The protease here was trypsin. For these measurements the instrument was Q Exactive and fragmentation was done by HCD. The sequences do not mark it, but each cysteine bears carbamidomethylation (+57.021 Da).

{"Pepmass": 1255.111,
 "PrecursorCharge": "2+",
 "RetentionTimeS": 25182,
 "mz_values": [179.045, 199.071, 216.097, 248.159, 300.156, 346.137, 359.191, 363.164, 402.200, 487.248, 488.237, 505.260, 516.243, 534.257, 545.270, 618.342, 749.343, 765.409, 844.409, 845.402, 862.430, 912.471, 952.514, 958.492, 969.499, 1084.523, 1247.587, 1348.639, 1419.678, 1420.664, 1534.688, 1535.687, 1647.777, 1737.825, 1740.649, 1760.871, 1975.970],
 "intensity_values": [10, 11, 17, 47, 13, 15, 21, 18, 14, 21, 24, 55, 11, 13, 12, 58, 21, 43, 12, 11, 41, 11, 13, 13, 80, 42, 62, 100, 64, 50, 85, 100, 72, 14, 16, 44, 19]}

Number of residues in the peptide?
Peptide length = 22 residues.

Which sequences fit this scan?
GLESFSQLIDATYDGFFIQETK, 99%

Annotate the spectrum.
1535.687  y13 13C
1348.639  y11
1534.688  y13
969.499  y8
1647.777  y14
1419.678  y12
1247.587  y10
618.342  y5
505.260  y4
248.159  y2
1760.871  y15
765.409  y6
1084.523  y9
862.430  b8
488.237  y4-NH3
749.343  b7
487.248  y4-H2O
359.191  y3-H2O
1975.970  y17
363.164  internal FSQ
216.097  internal SQ
958.492  b9-NH3
534.257  b5
300.156  b3
844.409  b8-H2O
912.471  y7
845.402  b8-NH3
516.243  b5-H2O

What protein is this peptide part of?
Beta-hexosaminidase (TRIADDRAFT_60782, B3S8X9, Trichoplax adhaerens), residues 84 to 105.

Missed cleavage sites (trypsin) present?
There are none.